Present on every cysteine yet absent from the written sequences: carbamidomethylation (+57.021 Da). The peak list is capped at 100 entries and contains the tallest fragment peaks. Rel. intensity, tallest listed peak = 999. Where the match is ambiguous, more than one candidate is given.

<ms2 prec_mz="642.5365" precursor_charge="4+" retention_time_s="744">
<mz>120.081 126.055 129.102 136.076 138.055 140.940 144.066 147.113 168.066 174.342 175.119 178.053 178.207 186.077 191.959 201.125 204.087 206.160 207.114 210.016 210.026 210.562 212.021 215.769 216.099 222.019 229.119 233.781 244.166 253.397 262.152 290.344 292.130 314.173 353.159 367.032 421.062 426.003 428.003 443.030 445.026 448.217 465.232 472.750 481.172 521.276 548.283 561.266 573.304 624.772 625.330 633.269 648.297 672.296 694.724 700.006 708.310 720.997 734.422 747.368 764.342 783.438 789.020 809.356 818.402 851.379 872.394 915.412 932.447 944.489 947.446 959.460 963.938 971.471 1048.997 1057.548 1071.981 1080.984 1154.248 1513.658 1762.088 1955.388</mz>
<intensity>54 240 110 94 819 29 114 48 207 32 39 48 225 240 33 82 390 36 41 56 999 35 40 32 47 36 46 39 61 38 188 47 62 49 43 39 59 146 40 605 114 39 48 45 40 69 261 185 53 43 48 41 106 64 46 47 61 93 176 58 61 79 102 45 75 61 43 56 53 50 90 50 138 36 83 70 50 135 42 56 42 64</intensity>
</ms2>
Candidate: FSPSHSSM[Oxidation]SHLEAVSPSDSR, carrying O-linked sugar of composition HexNAc2 (+406.159 Da) at an undetermined site [probable]
Peak assignments: 175.119 is y1; 262.152 is y2; 561.266 is y5; 648.297 is y6; 747.368 is y7; 818.402 is y8; 947.446 is y9; 915.412 is y17++; 963.938 is y18++; 672.296 is b12++; 207.114 is a2; 138.055 is HexNAc fragment oxonium; 144.066 is HexNAc fragment oxonium; 168.066 is HexNAc-2H2O oxonium; 186.077 is HexNAc-H2O oxonium; 204.087 is HexNAc oxonium; 720.997 is Y0+++; 1080.984 is Y0++; 314.173 is int LEA; 120.081 is imm F

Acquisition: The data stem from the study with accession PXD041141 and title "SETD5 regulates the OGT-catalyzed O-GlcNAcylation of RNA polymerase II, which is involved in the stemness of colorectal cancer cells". This one is from Homo sapiens. Protease for the digest: trypsin. Measured on Orbitrap Fusion Lumos (HCD).